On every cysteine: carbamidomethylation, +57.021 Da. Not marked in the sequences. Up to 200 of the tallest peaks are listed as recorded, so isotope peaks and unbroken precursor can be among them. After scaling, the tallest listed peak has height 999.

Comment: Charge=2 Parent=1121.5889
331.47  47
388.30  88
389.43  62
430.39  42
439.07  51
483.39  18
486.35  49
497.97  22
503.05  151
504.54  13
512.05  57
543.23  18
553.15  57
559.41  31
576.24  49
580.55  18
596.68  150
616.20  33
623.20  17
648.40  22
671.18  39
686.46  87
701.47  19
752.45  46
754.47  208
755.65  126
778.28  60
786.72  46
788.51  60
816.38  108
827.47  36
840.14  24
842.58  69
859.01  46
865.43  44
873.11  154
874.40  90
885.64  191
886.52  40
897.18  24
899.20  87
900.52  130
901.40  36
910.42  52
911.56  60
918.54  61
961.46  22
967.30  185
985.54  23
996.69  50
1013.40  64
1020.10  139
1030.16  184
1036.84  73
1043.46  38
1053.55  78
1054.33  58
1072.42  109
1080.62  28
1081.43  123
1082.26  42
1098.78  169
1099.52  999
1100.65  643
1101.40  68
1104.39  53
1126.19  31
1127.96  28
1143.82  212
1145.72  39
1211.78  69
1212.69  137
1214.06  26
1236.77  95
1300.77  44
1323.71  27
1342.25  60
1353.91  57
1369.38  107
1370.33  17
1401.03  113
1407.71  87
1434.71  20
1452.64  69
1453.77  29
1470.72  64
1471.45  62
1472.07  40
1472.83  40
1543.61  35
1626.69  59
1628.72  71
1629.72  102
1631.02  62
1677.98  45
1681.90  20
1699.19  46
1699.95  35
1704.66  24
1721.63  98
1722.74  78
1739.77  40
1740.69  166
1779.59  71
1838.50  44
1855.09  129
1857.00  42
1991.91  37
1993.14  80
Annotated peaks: 388.30: y4, 503.05: y5 +N(deam), 616.20: y6 +I, 1099.52: y11, 1212.69: y12 +L, 1470.72: y14 +EE, 1628.72: y16 +SA, 543.23: b5, 1030.16: b10, 1369.38: b13 +LPQ(deam), 1626.69: b16 +SGL, 1739.77: b17 +I, 1081.43: y11-H2O, 1323.71: y13-H2O, 1452.64: y14-H2O, 754.47: b8-H2O, 1013.40: b10-NH3, 1721.63: b17-H2O, 873.11: y9 or a9, 755.65: b8-H2O 13C, 1082.26: y11-H2O 13C, 1100.65: y11 13C, 1370.33: b13 13C, 1453.77: y14-H2O 13C
Putative IDs:
1. LITNTASAEELPQ(deam)SGLIN(deam)GVGR 0.95
PTMs: deamidation on Q13 and deamidation on N18
Monoisotopic mass: 2241.1489 Da
Share of listed intensity explained: 40%
Protein match: Laccase (M408DRAFT_327727, A0A0C3ASH0)
Protein positions: 188-209
Organism: Serendipita vermifera

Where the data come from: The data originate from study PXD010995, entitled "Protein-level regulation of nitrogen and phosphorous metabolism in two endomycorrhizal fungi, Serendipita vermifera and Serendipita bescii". Sample source (organism): Serendipita vermifera MAFF 305830. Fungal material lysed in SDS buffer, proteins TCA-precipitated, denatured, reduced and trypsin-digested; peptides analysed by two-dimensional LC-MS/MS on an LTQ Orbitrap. Experimental condition: method: 2D LC-MS/MS, LTQ Orbitrap. Protease: trypsin. Fragment masses are of low resolution, good to about 0.5 m/z.